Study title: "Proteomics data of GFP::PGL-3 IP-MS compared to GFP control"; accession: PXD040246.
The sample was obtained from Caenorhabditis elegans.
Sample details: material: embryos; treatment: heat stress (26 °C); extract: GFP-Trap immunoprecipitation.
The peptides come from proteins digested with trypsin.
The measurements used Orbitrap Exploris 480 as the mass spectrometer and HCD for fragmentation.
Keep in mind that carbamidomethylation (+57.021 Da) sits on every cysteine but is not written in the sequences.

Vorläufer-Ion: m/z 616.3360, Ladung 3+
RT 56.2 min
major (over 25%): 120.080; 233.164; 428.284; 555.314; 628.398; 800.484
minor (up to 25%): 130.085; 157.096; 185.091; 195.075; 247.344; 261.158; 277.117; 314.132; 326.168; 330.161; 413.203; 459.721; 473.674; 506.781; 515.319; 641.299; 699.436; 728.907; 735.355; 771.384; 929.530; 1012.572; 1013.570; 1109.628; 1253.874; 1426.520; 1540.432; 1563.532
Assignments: y4+ (428.284), y5+ (515.319), y6+ (628.398), y7+ (699.436), y8+ (800.484), y9+ (929.530), b2+ (185.091), b3+ (314.132), b4+ (413.203), b8+ (771.384), y1-NH3+ (130.085), a2+ (157.096), int(LF-CO) (233.164), int(LF) (261.158), int(FE) (277.117), int(PEV) (326.168), F immonium (120.080)
Ranking:
1. SPEVSTGLFETALSPIAK (fairly high)
PTMs: none
Molecular formula: C83H135N19O28
Theoretical neutral mass: 1845.9724 Da
Error: +7.5 ppm
Share of listed intensity explained: 64%
Cleavages seen: 10 of 17
Stretches of unproven order: S1-P2, S5-L8, P15-K18